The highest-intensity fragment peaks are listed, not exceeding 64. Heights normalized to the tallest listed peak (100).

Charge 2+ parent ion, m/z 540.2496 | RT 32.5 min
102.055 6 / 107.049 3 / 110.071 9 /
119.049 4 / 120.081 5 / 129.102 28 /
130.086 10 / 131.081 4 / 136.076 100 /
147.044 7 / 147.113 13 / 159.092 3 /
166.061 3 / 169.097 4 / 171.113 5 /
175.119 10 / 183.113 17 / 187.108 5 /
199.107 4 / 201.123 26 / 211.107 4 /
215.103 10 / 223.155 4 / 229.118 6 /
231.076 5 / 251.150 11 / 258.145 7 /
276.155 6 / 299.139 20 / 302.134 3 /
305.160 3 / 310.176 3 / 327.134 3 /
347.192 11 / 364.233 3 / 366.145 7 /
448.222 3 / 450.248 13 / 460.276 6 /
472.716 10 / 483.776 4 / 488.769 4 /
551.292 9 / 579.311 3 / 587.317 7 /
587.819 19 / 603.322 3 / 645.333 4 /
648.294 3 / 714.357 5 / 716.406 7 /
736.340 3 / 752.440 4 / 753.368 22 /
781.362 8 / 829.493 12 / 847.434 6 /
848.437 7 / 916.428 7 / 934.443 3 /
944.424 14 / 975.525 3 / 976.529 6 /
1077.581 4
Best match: unassigned
Measured neutral mass: 1078.485 Da

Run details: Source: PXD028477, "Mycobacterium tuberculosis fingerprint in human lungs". Species in the dataset: Homo sapiens and Mycobacterium tuberculosis H37Rv. Proof-of-concept study testing whether pulmonary tuberculosis can be diagnosed from exhaled breath condensate (EBC) by detecting Mycobacterium tuberculosis lipids, lipoarabinomannan and proteins. Label-free proteomics compared individual EBCs from smear-positive adult TB patients and culture- or smear-positive children with healthy adults, healthy children and adults with bacterial pneumonia, and followed some children during anti-TB treatment. Protein digestion was performed with trypsin. The instrument used was Q Exactive HF-X.